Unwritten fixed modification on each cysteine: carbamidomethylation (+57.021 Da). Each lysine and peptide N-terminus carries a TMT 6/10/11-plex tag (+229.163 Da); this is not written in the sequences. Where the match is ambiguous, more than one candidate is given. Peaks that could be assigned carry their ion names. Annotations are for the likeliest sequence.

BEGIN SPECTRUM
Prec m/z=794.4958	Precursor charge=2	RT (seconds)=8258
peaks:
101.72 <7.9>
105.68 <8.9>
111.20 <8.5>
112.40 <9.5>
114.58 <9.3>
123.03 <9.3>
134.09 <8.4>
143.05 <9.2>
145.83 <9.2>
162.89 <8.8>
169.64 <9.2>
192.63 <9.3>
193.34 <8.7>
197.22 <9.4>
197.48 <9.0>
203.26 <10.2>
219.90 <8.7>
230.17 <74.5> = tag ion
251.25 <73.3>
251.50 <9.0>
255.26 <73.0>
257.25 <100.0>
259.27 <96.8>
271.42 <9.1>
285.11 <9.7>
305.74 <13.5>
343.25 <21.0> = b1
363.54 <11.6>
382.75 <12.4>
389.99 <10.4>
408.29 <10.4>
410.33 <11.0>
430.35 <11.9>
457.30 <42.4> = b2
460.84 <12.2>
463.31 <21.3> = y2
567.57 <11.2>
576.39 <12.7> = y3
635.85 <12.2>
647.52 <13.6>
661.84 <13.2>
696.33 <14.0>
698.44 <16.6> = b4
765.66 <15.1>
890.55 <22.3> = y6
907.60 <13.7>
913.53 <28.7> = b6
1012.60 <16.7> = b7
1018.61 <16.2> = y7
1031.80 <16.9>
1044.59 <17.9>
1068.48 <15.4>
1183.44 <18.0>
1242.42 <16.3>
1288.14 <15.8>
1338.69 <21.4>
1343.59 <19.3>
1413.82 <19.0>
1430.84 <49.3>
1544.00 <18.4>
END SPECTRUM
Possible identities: {"LNLQNTVLSK": "99%"}
Modifications: only the fixed ones | Intensity explained: 22% | Bond coverage: 7 of 9 | Residues whose order the peaks leave open: N5-T6, S9-K10

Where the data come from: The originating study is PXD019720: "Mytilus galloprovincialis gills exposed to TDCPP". The sample under study is from Mytilus galloprovincialis. Recorded for this sample: run type: fraction series; material: gills; mixed conditions: control, solvent control (acetone) and TDCPP 10 µg/L at 7 and 28 days; extract: high pH reversed-phase peptide fraction; fraction: fraction 8. Enzyme used for proteolysis: trypsin. Data were collected on LTQ Orbitrap Elite.